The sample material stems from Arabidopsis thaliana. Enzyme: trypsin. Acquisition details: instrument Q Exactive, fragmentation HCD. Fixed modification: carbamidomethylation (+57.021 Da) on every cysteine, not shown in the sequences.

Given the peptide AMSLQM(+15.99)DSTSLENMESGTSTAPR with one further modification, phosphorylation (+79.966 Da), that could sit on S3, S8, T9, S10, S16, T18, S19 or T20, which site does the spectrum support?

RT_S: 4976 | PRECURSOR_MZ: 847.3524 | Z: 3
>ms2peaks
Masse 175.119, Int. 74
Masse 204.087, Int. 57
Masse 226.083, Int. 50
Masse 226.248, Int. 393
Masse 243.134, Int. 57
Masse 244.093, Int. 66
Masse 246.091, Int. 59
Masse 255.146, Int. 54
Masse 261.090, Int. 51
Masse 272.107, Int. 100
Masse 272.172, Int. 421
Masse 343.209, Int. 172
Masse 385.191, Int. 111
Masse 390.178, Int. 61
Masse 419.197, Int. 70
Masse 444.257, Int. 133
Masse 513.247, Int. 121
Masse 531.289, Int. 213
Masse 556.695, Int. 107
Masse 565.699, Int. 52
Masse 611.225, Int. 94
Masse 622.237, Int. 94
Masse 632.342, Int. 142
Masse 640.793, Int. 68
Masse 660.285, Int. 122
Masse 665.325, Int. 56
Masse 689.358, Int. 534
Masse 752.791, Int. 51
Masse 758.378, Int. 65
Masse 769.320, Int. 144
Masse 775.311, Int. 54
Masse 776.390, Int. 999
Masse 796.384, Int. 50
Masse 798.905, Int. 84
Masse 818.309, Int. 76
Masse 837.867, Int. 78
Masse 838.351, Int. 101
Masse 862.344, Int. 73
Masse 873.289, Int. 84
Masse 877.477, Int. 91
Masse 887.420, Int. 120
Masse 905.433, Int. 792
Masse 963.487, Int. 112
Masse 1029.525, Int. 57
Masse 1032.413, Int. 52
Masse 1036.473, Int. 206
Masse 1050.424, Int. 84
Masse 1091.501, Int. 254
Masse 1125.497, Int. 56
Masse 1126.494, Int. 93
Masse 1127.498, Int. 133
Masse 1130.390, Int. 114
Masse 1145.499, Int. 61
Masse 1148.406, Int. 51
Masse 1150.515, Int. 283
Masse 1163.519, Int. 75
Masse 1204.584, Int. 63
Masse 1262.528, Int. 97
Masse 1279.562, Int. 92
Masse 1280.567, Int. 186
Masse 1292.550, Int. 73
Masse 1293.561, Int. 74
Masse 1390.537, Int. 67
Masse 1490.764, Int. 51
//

The observation of b5 at 611.225 and b7 at 873.289 is consistent with S3 and inconsistent with S8. Ion evidence (b5 at 611.225 and b7 at 873.289) fits S3, not T9. Compatible with b5 at 611.225 and b7 at 873.289: S3. Not compatible: S10. The site is S3, and the peptide is written AMS(+79.97)LQM(+15.99)DSTSLENMESGTSTAPR.

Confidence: high, 99%
Peak labels: 175.119 y1, 226.083 int EN-H2O, 243.134 int LE, 244.093 int EN, 246.091 int NM, 255.146 y2-NH3, 261.090 int ME, 272.107 b3-H3PO4, 272.172 y2, 343.209 y3, 385.191 b4-H3PO4, 444.257 y4, 513.247 b5-H3PO4, 531.289 y5, 611.225 b5, 632.342 y6, 660.285 b6-H3PO4, 689.358 y7, 758.378 y8-H2O, 775.311 b7-H3PO4, 776.390 y8, 862.344 b8-H3PO4, 873.289 b7, 887.420 y9-H2O, 905.433 y9, 1036.473 y10, 1050.424 b10-H3PO4, 1130.390 b10-H2O, 1148.406 b10, 1150.515 y11, 1262.528 y12-NH3, 1279.562 y12, 1292.550 b12-H3PO4, 1293.561 b12-H3PO4 isotope, 1390.537 b12